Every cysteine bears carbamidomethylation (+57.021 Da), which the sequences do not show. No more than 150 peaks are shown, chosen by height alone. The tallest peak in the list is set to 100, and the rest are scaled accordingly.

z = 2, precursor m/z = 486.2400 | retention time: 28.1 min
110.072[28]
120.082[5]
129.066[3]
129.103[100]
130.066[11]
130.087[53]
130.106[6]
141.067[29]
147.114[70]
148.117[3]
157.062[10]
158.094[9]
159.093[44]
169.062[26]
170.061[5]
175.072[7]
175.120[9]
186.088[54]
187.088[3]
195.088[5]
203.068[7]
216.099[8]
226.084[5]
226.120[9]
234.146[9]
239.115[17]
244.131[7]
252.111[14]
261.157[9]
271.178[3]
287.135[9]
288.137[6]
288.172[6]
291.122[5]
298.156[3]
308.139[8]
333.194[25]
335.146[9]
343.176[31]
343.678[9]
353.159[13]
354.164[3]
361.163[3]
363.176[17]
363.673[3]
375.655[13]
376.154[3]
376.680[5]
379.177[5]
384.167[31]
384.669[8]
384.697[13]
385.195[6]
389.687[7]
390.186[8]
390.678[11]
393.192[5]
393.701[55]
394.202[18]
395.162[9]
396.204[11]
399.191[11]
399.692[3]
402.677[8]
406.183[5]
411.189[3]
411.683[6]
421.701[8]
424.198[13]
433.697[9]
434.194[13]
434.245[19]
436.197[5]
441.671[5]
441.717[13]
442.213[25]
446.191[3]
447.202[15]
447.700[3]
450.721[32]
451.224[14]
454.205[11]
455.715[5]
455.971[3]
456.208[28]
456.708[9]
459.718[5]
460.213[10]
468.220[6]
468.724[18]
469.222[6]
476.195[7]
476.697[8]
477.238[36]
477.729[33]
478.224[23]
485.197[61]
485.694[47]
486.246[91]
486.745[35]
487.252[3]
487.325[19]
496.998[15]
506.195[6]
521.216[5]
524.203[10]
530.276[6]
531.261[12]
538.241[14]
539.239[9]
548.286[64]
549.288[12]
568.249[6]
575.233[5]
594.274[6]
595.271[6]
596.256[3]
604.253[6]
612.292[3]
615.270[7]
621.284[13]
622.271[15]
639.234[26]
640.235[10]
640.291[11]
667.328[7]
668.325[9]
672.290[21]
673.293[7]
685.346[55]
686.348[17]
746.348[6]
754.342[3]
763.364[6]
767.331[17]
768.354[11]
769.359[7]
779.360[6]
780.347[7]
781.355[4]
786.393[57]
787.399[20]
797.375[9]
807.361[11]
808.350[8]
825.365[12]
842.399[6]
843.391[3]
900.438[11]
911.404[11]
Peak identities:
| m/z | ion |
|---|---|
| 147.114 | y1 +K |
| 333.194 | y2 +W |
| 434.245 | y3 +T |
| 548.286 | y4 +N |
| 685.346 | y5 +H |
| 343.176 | y5^2 |
| 786.393 | y6 +T |
| 393.701 | y6^2 |
| 900.438 | y7 +N |
| 450.721 | y7^2 |
| 186.088 | b2 +AN |
| 287.135 | b3 +T |
| 424.198 | b4 +H |
| 538.241 | b5 +N |
| 825.365 | b7 +TW |
| 129.103 | y1-18 |
| 130.087 | y1-17 |
| 530.276 | y4-18 |
| 531.261 | y4-17 |
| 668.325 | y5-17 |
| 384.697 | y6-18^2 |
| 441.717 | y7-18^2 |
| 442.213 | y7-17^2 |
| 169.062 | b2-17 |
| 406.183 | b4-18 |
| 521.216 | b5-17 |
| 807.361 | b7-18 |
| 808.350 | b7-17 |
| 158.094 | a2 |
| 396.204 | a4 |
| 797.375 | a7 |
| 477.238 | p-18^2 |
| 477.729 | p-17^2 |
| 216.099 | int(NT) |
| 239.115 | int(TH) |
| 252.111 | int(HN) |
| 288.137 | int(TW) |
| 335.146 | int(NTH-18) |
| 353.159 | int(NTH) |
| 454.205 | int(THNT) |
| 539.239 | int(HNTW) |
| 110.072 | Imm-H |
| 159.093 | Imm-W |
| 130.106 | y1-18 M+1 |
| 148.117 | y1 M+1 |
| 343.678 | y5^2 M+1 |
| 354.164 | int(NTH) M+1 |
| 385.195 | y6-18^2 M+1 |
| 394.202 | y6^2 M+1 |
| 451.224 | y7^2 M+1 |
| 549.288 | y4 M+1 |
| 686.348 | y5 M+1 |
| 787.399 | y6 M+1 |
Possible sequences:
- ANTHNTWK	confident, 99%
Modified residues: none
Calculated mass: 970.4621 Da
Precursor error: +3.5 ppm
Bond coverage: 7 of 7
Measured neutral mass: 970.465 Da
Residues whose order the peaks leave open: none

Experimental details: Sample organism: Homo sapiens. Fragmentation = HCD.